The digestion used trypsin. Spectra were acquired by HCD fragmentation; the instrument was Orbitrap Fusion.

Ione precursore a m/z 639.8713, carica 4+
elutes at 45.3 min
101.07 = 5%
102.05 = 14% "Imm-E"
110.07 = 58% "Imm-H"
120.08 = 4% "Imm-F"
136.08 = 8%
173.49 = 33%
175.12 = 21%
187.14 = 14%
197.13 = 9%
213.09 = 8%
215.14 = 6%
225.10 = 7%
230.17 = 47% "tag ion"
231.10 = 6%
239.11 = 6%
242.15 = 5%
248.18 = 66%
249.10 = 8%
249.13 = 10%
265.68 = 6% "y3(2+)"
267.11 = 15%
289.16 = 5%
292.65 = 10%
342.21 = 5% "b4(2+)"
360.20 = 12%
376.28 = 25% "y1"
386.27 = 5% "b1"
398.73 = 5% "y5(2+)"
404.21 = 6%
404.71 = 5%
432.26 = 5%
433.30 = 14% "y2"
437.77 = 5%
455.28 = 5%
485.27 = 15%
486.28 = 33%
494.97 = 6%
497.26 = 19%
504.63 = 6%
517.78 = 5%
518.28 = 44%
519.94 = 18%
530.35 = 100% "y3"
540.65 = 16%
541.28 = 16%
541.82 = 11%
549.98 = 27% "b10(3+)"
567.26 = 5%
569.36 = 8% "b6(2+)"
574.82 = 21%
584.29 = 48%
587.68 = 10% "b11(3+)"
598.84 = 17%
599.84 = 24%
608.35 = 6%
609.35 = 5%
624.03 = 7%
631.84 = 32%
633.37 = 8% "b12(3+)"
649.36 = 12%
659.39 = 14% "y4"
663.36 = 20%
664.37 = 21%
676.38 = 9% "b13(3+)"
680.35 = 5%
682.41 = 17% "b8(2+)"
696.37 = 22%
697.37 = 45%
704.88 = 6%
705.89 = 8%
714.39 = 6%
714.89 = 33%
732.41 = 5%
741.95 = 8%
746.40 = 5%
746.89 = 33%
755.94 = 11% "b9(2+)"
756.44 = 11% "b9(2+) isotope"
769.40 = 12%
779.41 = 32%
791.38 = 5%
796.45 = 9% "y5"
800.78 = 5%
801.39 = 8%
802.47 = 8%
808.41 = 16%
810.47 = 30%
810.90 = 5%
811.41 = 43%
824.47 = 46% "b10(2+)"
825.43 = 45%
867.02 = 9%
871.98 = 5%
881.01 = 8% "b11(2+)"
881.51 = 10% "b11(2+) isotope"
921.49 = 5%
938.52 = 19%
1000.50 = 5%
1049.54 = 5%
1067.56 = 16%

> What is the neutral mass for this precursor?
The calculation (m/z − 1.00728) × 4 returns 2555.456 Da.

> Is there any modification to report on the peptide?
Yes, this peptide has a TMT 6/10/11-plex tag on the N-terminus, a TMT 6/10/11-plex tag on K6 and a TMT 6/10/11-plex tag on K16.

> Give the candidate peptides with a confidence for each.
[TMT6plex]-RAPEPK[TMT6plex]PEFHIHEPGK[TMT6plex] (confident)

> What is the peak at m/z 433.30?
The ion observed at m/z 433.30 is y2. It represents the last 2 residues (GK), charge 1+.

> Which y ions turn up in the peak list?
y1, y2, y3, y4 and y5.